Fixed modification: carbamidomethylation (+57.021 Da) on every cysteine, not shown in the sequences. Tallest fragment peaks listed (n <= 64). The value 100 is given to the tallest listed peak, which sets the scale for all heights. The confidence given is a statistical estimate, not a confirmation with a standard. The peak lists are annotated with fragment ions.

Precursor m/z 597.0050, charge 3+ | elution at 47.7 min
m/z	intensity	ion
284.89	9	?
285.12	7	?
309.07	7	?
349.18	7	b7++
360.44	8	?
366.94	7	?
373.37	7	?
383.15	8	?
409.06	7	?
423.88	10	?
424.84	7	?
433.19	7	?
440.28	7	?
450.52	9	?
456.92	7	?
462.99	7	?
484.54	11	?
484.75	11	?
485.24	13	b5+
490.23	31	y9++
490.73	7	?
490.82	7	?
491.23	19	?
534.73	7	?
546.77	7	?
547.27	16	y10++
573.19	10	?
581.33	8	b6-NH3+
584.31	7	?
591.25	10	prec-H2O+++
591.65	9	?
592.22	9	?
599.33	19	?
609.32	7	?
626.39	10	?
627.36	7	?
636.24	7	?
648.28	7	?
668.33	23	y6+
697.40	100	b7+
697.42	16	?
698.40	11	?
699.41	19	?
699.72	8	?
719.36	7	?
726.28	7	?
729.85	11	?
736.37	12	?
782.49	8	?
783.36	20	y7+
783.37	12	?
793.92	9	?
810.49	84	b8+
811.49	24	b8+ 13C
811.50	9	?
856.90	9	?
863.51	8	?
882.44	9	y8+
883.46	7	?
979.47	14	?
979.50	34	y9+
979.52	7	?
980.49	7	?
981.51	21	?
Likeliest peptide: AKGVEIVLPVDFVTSSK [90%]
Mods: none
Calculated mass: 1788.0033 Da
Error: -5.7 ppm
Precursor neutral mass: 1787.993 Da
Stretches of unproven order: A1-E5, I6-V7, F12-K17

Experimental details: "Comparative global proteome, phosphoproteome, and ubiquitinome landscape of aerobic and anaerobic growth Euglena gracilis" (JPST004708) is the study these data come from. Organism of origin: Euglena gracilis. Recorded for this sample: strain: NIES-48; material: cells; treatment: aerobic; medium: nitrogen-free modified Cramer-Myers medium pH 3.5; extract: K-epsilon-GG ubiquitin remnant peptide enrichment; method: timsTOF HT, 60 min gradient, DDA. The digest was prepared with trypsin. Low-resolution MS/MS; allow 0.5 m/z on fragment masses.